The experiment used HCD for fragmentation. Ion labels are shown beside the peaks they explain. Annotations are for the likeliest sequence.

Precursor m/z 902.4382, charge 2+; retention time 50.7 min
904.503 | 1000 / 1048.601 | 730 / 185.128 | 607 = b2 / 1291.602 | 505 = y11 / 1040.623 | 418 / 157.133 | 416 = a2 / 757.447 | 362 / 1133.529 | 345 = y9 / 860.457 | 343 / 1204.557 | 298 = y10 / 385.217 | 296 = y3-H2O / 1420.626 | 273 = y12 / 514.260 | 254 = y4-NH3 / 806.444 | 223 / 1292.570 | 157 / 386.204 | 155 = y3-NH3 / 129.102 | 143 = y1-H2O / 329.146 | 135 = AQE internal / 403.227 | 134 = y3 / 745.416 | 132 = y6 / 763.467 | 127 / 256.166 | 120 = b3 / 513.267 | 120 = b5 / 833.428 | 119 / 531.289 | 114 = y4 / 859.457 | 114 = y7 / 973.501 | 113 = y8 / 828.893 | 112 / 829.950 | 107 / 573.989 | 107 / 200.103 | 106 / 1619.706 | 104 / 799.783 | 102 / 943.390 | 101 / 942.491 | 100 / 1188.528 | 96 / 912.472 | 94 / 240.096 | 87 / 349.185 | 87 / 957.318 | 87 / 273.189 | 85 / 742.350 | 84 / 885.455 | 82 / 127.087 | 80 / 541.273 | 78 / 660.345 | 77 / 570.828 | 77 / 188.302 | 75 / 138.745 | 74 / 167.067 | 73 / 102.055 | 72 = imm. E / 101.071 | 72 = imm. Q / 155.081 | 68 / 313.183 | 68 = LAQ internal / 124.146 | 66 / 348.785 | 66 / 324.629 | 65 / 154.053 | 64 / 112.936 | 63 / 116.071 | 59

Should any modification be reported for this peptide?
Yes, it bears carbamidomethylation on C8.

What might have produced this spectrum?
ALAQESAC[+57.0215]NNTLQQQK
Estimated probability: 0.99

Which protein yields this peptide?
Mitotic checkpoint serine/threonine-protein kinase BUB1 beta (BUB1B, O60566), residues 44 to 59.

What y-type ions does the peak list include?
y3, y4, y6, y7, y8, y9, y10, y11 and y12.

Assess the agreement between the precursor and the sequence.
Calculated m/z 902.4363 implies an error of +2.1 ppm.